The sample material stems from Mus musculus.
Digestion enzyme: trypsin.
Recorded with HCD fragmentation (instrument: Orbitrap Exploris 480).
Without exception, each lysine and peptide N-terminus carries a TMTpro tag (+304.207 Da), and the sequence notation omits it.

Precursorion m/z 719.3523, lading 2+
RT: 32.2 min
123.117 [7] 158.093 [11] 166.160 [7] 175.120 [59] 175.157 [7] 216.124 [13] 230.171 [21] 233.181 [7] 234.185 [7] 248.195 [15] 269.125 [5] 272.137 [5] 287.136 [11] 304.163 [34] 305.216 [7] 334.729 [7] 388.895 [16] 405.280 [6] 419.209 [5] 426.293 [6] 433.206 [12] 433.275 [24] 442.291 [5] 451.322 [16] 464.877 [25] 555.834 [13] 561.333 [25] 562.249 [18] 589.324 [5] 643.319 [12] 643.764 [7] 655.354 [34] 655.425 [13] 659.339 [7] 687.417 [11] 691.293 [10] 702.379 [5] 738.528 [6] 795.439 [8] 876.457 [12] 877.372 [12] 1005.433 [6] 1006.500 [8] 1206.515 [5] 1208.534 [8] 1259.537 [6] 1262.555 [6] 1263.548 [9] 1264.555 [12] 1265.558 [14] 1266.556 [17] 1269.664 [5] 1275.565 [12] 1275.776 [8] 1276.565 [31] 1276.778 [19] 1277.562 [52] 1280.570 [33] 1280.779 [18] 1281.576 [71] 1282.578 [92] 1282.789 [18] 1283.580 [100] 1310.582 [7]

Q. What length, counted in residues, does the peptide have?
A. It has 8 residues.

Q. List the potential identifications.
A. QQWEEEER [secure]

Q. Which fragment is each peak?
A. 158.093 [y1-NH3], 175.120 [y1], 287.136 [y2-NH3], 304.163 [y2], 305.216 [tag ion], 405.280 [a1], 433.206 [y3], 433.275 [b1], 561.333 [b2], 562.249 [y4], 691.293 [y5], 876.457 [b4], 877.372 [y6], 1005.433 [y7]

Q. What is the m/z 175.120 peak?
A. The peak at m/z 175.120 comes from y1, that is, the last residue (R), charge 1+.

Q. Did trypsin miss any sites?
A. No site was missed.

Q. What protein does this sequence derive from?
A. Coiled-coil domain-containing protein 174 (Ccdc174, Q3U155), residues 217 to 224.